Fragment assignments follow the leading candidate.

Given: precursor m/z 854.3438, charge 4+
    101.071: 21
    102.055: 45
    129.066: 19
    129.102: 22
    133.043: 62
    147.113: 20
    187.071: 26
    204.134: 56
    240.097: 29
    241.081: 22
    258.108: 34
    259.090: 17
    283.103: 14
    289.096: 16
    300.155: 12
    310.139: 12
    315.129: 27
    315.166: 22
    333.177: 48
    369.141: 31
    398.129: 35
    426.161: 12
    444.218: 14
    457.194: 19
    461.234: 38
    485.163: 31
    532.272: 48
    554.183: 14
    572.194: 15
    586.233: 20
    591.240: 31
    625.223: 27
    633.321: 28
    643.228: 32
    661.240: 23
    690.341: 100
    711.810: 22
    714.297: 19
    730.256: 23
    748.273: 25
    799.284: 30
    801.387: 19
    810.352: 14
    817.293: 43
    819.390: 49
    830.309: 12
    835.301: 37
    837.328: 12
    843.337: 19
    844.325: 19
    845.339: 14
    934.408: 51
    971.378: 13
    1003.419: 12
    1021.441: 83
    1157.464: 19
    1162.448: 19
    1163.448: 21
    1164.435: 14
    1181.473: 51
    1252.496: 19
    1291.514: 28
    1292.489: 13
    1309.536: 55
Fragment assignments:
y7 690.341
y10 1021.441
immonium C(cam) 133.043
y2 204.134
y13 1309.536
y9 934.408
y11 1181.473
y8 819.390
y5 532.272
y3 333.177
a1 102.055
b10-H2O 817.293
y4 461.234
b10 835.301
b5-H2O 398.129
int. EQ 258.108
b8-H2O 643.228
b6-H2O 485.163
y11++ 591.240
int. EQ-H2O 240.097
y6 633.321
int. EQG 315.129
b2 187.071
b9 748.273
b8 661.240
y3-H2O 315.166
y14++ 711.810
int. EE-H2O 241.081
y1-H2O 129.102
b13 iso1 1163.448
immonium Q 101.071
int. PTEEE 586.233
y1 147.113
int. PTEEEQ 714.297
b13 1162.448
int. PTEE 457.194
int. GA 129.066
int. EE 259.090
int. GAC(+57.02) 289.096
b7-H2O 572.194
b4-H2O 283.103
int. GEI 300.155
Candidate: EGGGDSSASSPTEEEQEQGEIGAC(+57.02)SDEGTAQEGK isolated at M+1 (prob. 60%); alternatively EGGGDSSASSPTEEEQEQ(+0.98)GEIGAC(+57.02)SDEGTAQEGK (prob. 15%); alternatively EGGGDSSASSPTEEEQ(+0.98)EQGEIGAC(+57.02)SDEGTAQEGK (prob. 15%)
Protein: MARCKS-related protein (MARCKSL1, P49006)
Organism: Homo sapiens

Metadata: The specimen is from Homo sapiens. Conditions of this sample: material: cell line; strain: TYKNUCP. Proteolysis was carried out with trypsin. Fragmentation = HCD.